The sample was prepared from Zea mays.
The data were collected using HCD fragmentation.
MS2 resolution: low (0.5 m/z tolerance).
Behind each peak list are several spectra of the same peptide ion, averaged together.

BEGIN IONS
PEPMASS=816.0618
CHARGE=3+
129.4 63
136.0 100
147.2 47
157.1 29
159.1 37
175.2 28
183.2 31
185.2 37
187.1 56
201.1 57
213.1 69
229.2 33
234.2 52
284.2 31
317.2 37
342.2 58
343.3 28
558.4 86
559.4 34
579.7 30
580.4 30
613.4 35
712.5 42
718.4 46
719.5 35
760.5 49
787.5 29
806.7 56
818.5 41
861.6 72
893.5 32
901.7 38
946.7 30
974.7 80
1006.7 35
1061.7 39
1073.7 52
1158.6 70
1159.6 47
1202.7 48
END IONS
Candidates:
  TLQALQYVQENPDEVC[Carbamidomethyl]PAGWK	0.90
Modifications: carbamidomethylation on C16
Formula: C108H164N28O35S
Theoretical neutral mass: 2445.1635 Da
Matched intensity: 36%
Cleavages seen: 7 of 20
Order not fixed by the main ion series: T1-Y7, V8-N11, E14-V15, P17-W20
Marked peaks: 136.0: Y immonium, 147.2: y1, 159.1: W immonium, 187.1: a2, 558.4: y5, 559.4: y5 iso1, 579.7: y10 2+, 718.4: y6, 818.5: b7, 946.7: y8, 1061.7: y9, 1158.6: y10, 1159.6: y10 iso1